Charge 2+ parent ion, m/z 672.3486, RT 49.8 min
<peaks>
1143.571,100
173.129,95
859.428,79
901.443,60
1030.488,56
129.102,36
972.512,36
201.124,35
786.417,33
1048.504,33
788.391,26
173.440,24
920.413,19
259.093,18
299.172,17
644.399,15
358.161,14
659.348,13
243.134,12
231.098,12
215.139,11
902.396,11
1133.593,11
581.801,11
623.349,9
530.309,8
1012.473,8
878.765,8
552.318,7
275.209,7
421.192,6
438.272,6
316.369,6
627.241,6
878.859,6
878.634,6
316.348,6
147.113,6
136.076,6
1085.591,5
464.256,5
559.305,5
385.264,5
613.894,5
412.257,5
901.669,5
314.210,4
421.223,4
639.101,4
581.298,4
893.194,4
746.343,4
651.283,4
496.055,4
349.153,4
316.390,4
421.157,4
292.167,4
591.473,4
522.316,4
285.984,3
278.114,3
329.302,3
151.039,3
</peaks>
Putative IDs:
1. SILEDYANYKK [high, 99%]
Modifications: none
Chemical formula: C61H94N14O20
Precursor mass error: +4.3 ppm
Bond coverage: 9 of 10
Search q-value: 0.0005
Taxon: Homo sapiens
Observed mass: 1342.683 Da
Residues whose order the peaks leave open: S1-I2
Peak assignments: y1-H2O (129.102) | Imm-Y (136.076) | y1 (147.113) | a2 (173.129) | b2 (201.124) | internal-LE-CO (215.139) | internal-LE (243.134) | y2 (275.209) | internal-NY (278.114) | internal-YK (292.167) | b3 (314.210) | internal-YAN (349.153) | internal-LED (358.161) | y3 (438.272) | y4 (552.318) | y5 (623.349) | y6 (786.417) | y7 (901.443) | y8-H2O (1012.473) | y8 (1030.488) | y9 (1143.571)

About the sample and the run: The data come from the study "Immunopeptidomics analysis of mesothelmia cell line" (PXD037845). The sample derives from Homo sapiens. No protease was added before measurement. Source instrument: Orbitrap Fusion.